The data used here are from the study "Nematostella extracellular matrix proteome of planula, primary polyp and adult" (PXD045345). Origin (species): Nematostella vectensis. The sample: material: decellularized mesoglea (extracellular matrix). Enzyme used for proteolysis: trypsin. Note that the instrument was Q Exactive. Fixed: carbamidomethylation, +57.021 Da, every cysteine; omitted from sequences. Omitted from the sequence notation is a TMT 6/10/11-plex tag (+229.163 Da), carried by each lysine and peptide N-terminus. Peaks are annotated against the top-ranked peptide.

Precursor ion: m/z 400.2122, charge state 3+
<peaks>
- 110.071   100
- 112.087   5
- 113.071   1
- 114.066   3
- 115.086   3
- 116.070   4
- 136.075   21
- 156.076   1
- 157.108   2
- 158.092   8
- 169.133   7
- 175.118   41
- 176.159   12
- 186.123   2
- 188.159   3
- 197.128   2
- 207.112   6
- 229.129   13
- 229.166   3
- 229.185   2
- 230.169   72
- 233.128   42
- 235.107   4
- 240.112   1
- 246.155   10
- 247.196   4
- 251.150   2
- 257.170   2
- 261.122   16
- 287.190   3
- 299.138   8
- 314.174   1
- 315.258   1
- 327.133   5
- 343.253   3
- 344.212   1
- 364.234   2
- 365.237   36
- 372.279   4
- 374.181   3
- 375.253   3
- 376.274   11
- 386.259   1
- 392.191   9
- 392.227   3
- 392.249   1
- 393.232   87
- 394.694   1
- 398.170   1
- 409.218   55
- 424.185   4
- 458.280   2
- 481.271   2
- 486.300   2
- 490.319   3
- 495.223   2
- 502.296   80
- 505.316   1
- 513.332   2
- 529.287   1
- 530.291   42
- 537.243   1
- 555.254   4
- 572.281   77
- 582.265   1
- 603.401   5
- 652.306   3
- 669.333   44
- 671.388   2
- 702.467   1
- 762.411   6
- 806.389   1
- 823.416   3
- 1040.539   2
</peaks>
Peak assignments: 175.118 y1 +R, 246.155 y2 +A, 409.218 y3 +Y, 572.281 y4 +Y, 669.333 y5 +P, 806.389 y6 +H, 393.232 b1 +Y, 530.291 b2 +H, 314.174 b3^2+ +P, 157.108 y1-H2O, 158.092 y1-NH3, 229.129 y2-NH3, 392.191 y3-NH3, 555.254 y4-NH3, 652.306 y5-NH3, 365.237 a1, 502.296 a2, 207.112 internal-YA-CO, 233.128 internal-PY-CO, 235.107 internal-YA, 261.122 internal-PY, 299.138 internal-YY-CO, 327.133 internal-YY, 398.170 internal-YYA, 424.185 internal-PYY, 495.223 internal-PYYA, 110.071 imm. H, 112.087 imm. R-NH3, 136.075 imm. Y, 230.169 intact tag
Potential peptides:
1) YHPYYAR 0.99
Modified residues: only the fixed ones | Formula: C55[13C]4H80N13[15N]O13 | Precursor error: +1.2 ppm | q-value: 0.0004 | Stretches of unproven order: none